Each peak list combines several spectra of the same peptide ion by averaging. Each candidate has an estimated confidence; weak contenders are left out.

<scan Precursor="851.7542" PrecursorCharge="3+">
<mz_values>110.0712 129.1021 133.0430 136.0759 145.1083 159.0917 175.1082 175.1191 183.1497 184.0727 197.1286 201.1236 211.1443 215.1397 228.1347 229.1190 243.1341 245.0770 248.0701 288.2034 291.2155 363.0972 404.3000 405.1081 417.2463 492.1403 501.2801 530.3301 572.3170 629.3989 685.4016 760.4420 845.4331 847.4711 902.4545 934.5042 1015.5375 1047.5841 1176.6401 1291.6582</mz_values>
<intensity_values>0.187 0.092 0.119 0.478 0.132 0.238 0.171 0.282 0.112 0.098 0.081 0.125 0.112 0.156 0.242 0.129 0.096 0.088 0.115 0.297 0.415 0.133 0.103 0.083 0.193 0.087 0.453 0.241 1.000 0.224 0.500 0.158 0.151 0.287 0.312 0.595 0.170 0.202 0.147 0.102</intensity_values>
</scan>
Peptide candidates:
- [iTRAQ4plex]-DLQAIC[Carbamidomethyl]GISC[Carbamidomethyl]DELSSMVLELR [secure]
Intensity explained: 72%
Order not shown by the fragments: D1-Q3, S9-C10
Peak identities:
m/z 572.3170: b4
m/z 934.5042: y8
m/z 685.4016: b5
m/z 501.2801: b3
m/z 902.4545: b7
m/z 288.2034: y2
m/z 847.4711: y7
m/z 175.1191: y1
m/z 530.3301: y4
m/z 629.3989: y5
m/z 1047.5841: y9
m/z 417.2463: y3
m/z 1015.5375: b8
m/z 760.4420: y6
m/z 215.1397: internal EL-CO
m/z 845.4331: b6
m/z 1176.6401: y10
m/z 363.0972: internal SC[Carbamidomethyl]D
m/z 145.1083: intact tag
m/z 201.1236: internal IS
m/z 133.0430: imm C(cam)
m/z 248.0701: internal SC[Carbamidomethyl]
m/z 1291.6582: y11
m/z 243.1341: internal EL
m/z 245.0770: internal DE
m/z 492.1403: internal SC[Carbamidomethyl]DE
m/z 405.1081: internal C[Carbamidomethyl]DE

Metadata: Source organism: Plasmodium falciparum. Fragmentation: HCD.